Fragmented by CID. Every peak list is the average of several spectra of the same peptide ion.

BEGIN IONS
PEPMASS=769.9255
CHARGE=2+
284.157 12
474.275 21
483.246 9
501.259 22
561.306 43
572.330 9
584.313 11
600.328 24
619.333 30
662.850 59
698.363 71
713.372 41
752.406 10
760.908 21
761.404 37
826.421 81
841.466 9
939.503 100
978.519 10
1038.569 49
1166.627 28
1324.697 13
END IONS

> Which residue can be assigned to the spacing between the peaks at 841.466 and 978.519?
Gap: 137.053 | Match: histidine (H) | Residue mass: 137.059

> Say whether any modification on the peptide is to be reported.
None to report.

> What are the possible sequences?
LTSAQVLQHSWLR
Reliability: 0.99

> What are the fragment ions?
474.275 = y3, 561.306 = y4, 698.363 = y5, 826.421 = y6, 939.503 = y7, 1038.569 = y8, 1166.627 = y9, 619.333 = y10(2+), 1324.697 = y11, 662.850 = y11(2+), 713.372 = y12(2+), 501.259 = b5, 600.328 = b6, 841.466 = b8, 978.519 = b9, 284.157 = b3-H2O, 483.246 = b5-H2O, 572.330 = a6, 760.908 = p-H2O(2+), 761.404 = p-NH3(2+)

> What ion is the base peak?
Assignment for m/z 939.503: y7, i.e. the last 7 residues (LQHSWLR), charge 1+.

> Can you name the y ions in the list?
y3, y4, y5, y6, y7, y8, y9, y10, y11 and y12.